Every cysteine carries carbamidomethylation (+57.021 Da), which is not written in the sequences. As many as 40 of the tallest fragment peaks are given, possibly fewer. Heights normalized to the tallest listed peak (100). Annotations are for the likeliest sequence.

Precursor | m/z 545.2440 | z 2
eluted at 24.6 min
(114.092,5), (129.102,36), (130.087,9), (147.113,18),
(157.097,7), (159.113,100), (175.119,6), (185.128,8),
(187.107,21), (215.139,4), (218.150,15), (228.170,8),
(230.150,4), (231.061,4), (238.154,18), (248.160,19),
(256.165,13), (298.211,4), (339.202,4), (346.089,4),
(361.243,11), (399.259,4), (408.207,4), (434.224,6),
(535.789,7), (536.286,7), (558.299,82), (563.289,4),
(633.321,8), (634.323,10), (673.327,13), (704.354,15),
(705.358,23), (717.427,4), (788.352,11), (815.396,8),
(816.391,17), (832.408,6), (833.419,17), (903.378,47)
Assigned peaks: y1 +R (175.119), y5 (558.299), y6 +D (673.327), y7 +D (788.352), y8 +D (903.378), b2 +SV (187.107), a2 (159.113), internal DD (231.061), internal DDD (346.089)
Possible sequences:
#1 SVDDDPNTAR | confident
Modifications: none
Elemental formula: C42H68N14O20
Monoisotopic mass: 1088.4734 Da
Error: +0.0 ppm
Matched intensity: 47%
Source protein: Nebulin (Neb, A0A571BF58)
Position in protein: 5480-5489
Species: Mus musculus
Order not fixed by the main ion series: S1-V2, P6-A9

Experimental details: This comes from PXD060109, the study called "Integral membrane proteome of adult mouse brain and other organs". Origin (species): Mus musculus. Sample details: genotype: wild type; material: skeletal muscle; extract: integral membrane fraction (carbonate-extracted); time: adult. enzyme=trypsin.